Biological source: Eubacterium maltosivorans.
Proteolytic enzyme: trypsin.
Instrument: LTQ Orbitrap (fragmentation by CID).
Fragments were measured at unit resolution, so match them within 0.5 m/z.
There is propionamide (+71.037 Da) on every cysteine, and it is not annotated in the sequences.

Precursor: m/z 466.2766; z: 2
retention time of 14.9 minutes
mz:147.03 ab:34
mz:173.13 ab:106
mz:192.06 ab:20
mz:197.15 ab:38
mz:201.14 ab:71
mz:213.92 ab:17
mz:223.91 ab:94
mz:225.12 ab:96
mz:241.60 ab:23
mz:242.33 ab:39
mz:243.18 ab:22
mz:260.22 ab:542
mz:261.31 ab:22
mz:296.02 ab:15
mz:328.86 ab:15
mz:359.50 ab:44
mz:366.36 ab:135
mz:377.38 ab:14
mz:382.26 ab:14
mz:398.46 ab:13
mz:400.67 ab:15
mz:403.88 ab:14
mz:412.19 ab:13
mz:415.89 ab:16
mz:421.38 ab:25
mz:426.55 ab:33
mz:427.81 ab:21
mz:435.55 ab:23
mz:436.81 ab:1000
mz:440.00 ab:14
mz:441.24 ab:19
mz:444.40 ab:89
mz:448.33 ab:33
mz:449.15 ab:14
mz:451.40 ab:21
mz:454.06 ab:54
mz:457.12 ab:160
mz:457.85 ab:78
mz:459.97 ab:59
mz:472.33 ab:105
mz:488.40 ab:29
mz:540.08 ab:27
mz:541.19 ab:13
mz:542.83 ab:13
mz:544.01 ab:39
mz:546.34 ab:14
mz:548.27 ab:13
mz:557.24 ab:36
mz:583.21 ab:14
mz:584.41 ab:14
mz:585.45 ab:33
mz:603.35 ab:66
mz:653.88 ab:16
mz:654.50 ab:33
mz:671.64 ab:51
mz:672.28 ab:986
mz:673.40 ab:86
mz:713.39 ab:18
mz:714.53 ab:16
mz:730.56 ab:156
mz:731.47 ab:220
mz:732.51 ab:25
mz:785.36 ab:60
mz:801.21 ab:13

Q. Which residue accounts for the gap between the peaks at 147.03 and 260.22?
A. The peaks are 113.19 apart, matching leucine or isoleucine (L/I) with residue mass 113.08.

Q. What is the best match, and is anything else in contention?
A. TVKDIDLK (0.99)

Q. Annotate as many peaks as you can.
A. y1 147.03, a2 173.13, b2 201.14, y2-H2O 242.33, y2 260.22, y6²⁺ 366.36, b4 444.40, parent-H2O²⁺ 457.12, y4 488.40, b5 557.24, y5-H2O 585.45, y5 603.35, b6-H2O 654.50, b6 672.28, b6 iso1 673.40, y6 731.47, y6 iso1 732.51, b7 785.36

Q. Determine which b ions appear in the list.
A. b2, b4, b5, b6 and b7.

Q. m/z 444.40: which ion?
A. What appears at m/z 444.40 is b4, namely the first 4 residues (TVKD), charge 1+.